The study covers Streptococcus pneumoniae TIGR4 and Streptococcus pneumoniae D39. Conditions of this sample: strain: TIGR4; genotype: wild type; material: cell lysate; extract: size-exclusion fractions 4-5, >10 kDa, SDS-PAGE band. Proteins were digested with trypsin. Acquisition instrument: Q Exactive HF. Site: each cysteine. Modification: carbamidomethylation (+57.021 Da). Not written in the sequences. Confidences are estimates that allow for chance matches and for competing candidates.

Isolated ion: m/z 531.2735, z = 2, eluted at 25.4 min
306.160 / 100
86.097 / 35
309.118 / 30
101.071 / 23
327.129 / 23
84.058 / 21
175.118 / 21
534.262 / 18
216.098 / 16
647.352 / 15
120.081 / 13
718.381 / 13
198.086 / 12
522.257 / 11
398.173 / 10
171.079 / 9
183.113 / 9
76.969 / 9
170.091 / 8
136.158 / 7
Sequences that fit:
- QSQAILDMR: 99%
Formula: C43H76N14O15S
Monoisotopic mass: 1060.5335 Da
Precursor error: -1.0 ppm
Bond coverage: 6 of 8
Source protein: DNA gyrase subunit A (gyrA, P72524)
Taxon: Streptococcus pneumoniae
Observed mass: 1060.532 Da
Order not fixed by the main ion series: Q1-S2, L6-D7
Explained peaks: 86.097 immonium L/I | 101.071 a1 | 175.118 y1 | 198.086 b2-18 | 216.098 b2 | 306.160 y2 | 327.129 b3-17 | 398.173 b4-17 | 534.262 y4 | 647.352 y5 | 718.381 y6